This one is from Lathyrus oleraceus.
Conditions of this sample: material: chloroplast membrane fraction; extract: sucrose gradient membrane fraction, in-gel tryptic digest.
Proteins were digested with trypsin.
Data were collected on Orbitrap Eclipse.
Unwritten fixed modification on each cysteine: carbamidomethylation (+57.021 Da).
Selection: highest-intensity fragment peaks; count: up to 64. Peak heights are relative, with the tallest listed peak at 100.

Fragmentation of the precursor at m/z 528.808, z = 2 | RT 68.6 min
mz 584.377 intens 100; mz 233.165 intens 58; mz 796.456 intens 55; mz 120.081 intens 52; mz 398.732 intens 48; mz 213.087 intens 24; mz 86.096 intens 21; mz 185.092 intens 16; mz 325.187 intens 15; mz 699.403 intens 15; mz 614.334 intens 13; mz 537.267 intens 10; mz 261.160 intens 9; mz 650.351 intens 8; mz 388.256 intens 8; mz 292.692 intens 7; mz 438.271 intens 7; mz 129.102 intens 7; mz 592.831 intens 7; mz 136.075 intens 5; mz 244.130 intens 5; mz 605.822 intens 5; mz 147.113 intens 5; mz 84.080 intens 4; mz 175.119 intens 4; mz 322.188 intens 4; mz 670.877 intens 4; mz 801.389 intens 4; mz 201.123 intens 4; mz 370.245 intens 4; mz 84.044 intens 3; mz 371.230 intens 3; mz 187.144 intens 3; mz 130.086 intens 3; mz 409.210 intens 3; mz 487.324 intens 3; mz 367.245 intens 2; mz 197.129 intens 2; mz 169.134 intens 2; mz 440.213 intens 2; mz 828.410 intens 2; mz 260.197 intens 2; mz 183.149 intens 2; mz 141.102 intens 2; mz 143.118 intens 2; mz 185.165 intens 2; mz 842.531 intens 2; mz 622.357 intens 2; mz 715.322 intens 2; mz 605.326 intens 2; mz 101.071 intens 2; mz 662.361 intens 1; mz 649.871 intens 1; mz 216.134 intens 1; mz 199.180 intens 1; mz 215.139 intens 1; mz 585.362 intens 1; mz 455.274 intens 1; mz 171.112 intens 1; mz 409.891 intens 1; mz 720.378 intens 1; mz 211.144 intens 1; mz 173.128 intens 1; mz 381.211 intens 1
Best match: FLPDPVQIK
Match confidence: confident
PTMs: none | Elemental formula: C51H81N11O13 | Cleavages seen: 8 of 8 | From protein: Protein TIC 22, chloroplastic (TIC22, Q9ZST9) | Position in protein: 139-147 | Taxon: Pisum sativum | Measured neutral mass: 1055.601 Da
Peak assignments:
84.04	imm Q-NH3
84.08	imm K-NH3
86.10	imm L/I
101.07	imm Q
120.08	imm F
129.10	y1-H2O+
130.09	y1-NH3+
147.11	y1+
169.13	internal PV-CO
183.15	internal LP-CO
185.09	internal PD-CO
197.13	internal PV
211.14	internal LP
213.09	internal PD
233.17	a2+
260.20	y2+
261.16	b2+
292.69	y5++
325.19	internal PVQ
370.25	y3-H2O+
371.23	y3-NH3+
388.26	y3+
398.73	y7++
409.21	internal PDPV
438.27	internal PVQI
440.21	internal DPVQ
455.27	y8++
487.32	y4+
537.27	internal PDPVQ
584.38	y5+
650.35	internal PDPVQI
699.40	y6+
796.46	y7+